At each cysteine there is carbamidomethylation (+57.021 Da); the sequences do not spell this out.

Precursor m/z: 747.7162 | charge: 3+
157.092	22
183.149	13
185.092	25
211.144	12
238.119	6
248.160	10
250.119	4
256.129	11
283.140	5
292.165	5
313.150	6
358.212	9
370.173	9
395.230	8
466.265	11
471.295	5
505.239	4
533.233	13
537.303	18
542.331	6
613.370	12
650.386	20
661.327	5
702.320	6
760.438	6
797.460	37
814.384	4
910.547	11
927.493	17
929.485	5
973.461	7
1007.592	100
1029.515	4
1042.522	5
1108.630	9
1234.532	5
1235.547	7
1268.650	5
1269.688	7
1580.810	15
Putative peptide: SPANYKPSQCTPLFLAAFTK, probability 0.99
Molecular formula: C103H157N25O29S; Theoretical neutral mass: 2240.1300 Da; Intensity explained: 86%; From protein: Methylthioribulose-1-phosphate dehydratase (MDE1, A0A8S8ZZ09); Position in protein: 105-124; Observed mass: 2240.127 Da; Residues the ladder does not order: S1-P2, P7-Q9, T19-K20
Peak annotations: 183.149 (internal PL-CO), 185.092 (b2), 211.144 (internal PL), 238.119 (b3-H2O), 248.160 (y2), 256.129 (b3), 283.140 (internal PAN), 292.165 (internal YK), 313.150 (internal PSQ), 358.212 (internal PLF), 370.173 (b4), 395.230 (y3), 466.265 (y4), 471.295 (internal PLFL), 505.239 (a5), 533.233 (b5), 537.303 (y5), 542.331 (internal PLFLA), 613.370 (internal PLFLAA), 650.386 (y6), 661.327 (b6), 797.460 (y7), 910.547 (y8), 927.493 (y16-H2O²⁺), 973.461 (b9), 1007.592 (y9), 1108.630 (y10), 1234.532 (b11), 1268.650 (y11), 1580.810 (y14)

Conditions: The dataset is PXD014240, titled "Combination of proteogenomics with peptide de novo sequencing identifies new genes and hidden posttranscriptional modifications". Origin (species): Sordaria macrospora. Sample details: strain: R19027 (wild type); genotype: wild type; genome: PRJNA391581; material: mycelium; time: 7 days; medium: BMM liquid medium; method: trypsin digestion, pH 8. Proteins were digested with trypsin.